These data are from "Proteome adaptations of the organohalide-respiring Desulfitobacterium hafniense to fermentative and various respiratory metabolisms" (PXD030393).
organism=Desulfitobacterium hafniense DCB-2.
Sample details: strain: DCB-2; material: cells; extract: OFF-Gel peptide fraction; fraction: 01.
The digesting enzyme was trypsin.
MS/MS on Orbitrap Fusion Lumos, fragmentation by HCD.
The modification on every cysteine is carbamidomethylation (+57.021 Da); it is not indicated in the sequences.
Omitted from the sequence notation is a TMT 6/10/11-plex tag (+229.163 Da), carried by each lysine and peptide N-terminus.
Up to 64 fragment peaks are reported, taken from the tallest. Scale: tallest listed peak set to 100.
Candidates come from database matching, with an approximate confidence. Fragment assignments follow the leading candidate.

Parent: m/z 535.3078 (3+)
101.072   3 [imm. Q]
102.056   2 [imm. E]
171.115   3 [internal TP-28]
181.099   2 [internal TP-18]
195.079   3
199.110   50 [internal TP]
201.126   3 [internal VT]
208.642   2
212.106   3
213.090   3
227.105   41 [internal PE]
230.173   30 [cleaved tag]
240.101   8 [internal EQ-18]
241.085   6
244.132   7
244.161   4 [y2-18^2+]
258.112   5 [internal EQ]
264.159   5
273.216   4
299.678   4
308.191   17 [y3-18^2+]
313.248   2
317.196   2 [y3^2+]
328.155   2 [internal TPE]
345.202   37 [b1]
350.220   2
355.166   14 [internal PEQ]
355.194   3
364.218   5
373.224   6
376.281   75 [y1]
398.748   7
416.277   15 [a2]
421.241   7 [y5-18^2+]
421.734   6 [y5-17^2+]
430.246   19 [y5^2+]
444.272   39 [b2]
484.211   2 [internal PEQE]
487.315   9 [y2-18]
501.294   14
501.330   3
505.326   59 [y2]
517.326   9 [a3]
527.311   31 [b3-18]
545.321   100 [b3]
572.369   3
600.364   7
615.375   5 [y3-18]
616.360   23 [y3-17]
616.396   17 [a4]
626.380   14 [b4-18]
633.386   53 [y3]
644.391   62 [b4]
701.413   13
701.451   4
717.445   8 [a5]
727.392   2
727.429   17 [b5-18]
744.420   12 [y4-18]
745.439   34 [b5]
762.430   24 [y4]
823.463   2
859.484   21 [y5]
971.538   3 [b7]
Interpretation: DVTVTPEQEK (confident)
PTMs: only the fixed ones; Formula: C64[13C]8H120N14[15N]2O24; Theoretical neutral mass: 1602.8870 Da; Mass error: +9.0 ppm; Intensity explained: 89%; Backbone bonds with an ion: 9 of 9; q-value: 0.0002; Organism: Desulfitobacterium hafniense; Stretches of unproven order: none